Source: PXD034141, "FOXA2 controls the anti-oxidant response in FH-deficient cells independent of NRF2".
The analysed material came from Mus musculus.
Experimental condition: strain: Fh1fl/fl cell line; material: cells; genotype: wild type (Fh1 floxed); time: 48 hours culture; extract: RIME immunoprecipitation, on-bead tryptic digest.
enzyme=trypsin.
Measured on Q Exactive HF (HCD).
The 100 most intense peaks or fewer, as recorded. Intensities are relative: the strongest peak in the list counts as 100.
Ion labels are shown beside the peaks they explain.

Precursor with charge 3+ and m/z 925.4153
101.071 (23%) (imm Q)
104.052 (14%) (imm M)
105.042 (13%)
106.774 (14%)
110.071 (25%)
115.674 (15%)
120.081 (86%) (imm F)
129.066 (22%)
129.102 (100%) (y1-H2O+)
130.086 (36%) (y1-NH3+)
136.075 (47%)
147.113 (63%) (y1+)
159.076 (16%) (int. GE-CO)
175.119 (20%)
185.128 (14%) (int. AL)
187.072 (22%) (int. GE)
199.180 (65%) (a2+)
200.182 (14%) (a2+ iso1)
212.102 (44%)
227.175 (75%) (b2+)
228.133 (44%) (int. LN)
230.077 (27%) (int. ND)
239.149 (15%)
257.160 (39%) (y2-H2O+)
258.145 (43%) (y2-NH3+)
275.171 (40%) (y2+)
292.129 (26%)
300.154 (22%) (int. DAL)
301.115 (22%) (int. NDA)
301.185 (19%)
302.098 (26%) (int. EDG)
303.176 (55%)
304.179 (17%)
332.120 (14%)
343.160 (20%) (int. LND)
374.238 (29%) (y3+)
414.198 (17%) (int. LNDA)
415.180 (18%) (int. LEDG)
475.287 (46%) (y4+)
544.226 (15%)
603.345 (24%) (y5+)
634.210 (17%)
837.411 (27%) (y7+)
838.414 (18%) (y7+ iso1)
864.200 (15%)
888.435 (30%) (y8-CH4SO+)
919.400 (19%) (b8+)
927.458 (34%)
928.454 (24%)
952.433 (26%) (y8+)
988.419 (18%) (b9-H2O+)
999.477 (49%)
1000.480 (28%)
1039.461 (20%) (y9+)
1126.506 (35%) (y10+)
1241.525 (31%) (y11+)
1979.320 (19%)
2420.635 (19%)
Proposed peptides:
1. LLEDGEDFSLNDALDSSN(deam)SM(ox)QTVQK selected as M+1 80%
2. LLEDGEDFSLN(deam)DALDSSN(deam)SM(ox)QTVQK 10%
The 1 Da shift has two readings: isotope or deamidation.
Protein: Keratin, type I cytoskeletal 18 (Krt18, P05784)
Residues: 376-400
Species: Mus musculus
Observed mass: 2773.224 Da (M+1 peak)